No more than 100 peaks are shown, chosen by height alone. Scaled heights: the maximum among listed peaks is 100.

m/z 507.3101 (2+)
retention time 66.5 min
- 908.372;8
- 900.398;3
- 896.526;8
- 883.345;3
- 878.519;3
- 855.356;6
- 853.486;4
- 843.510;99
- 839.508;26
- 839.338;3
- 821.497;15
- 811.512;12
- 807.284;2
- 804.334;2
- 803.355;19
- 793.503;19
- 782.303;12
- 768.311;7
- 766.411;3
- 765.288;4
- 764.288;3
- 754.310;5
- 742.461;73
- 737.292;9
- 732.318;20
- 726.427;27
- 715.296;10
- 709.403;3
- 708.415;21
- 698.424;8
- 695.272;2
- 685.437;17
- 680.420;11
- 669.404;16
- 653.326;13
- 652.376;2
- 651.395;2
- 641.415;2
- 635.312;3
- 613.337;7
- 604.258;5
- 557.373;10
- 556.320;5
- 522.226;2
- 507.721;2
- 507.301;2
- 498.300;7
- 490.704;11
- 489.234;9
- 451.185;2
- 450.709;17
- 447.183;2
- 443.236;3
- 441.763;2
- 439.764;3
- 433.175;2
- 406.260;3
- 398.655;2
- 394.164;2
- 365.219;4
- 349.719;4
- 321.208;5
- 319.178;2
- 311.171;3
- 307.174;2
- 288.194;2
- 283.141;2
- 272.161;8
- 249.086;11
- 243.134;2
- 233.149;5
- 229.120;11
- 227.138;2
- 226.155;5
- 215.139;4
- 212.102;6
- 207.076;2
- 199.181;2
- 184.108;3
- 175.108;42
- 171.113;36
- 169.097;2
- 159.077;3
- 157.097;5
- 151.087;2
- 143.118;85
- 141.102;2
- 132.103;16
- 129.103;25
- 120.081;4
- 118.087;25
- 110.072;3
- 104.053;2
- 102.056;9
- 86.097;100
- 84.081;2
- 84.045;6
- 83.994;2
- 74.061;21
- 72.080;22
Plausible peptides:
  GLTGQRLLGV [99%]
Elemental formula: C44H80N14O13 | Monoisotopic mass: 1012.6029 Da | Bond coverage: 8 of 9 | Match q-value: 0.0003 | Protein match: Probable RNA-binding protein 23 (RBM23, Q86U06) | Organism: Homo sapiens | Precursor neutral mass: 1012.606 Da
Ions assigned: 72.080 Imm-V, 74.061 Imm-T, 84.045 Imm-Q-NH3, 86.097 Imm-L/I, 118.087 y1, 143.118 a2, 157.097 y2-H2O, 159.077 internal-TG, 171.113 b2, 175.108 y2, 215.139 internal-LT, 272.161 b3, 288.194 y3, 307.174 b6^2, 311.171 b4-H2O, 439.764 b9-H2O^2, 443.236 internal-TGQR, 498.300 p-H2O^2, 557.373 y5, 613.337 b6, 685.437 y6, 708.415 b7-H2O, 709.403 b7-NH3, 726.427 b7, 742.461 y7, 811.512 a8, 821.497 b8-H2O, 839.508 b8, 843.510 y8, 878.519 b9-H2O, 896.526 b9

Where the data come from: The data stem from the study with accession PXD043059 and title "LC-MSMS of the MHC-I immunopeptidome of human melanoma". The material is from Homo sapiens. Recorded for this sample: extract: MHC class I immunoprecipitated peptides. Undigested sample; no protease applied. Spectra were acquired on orbitrap.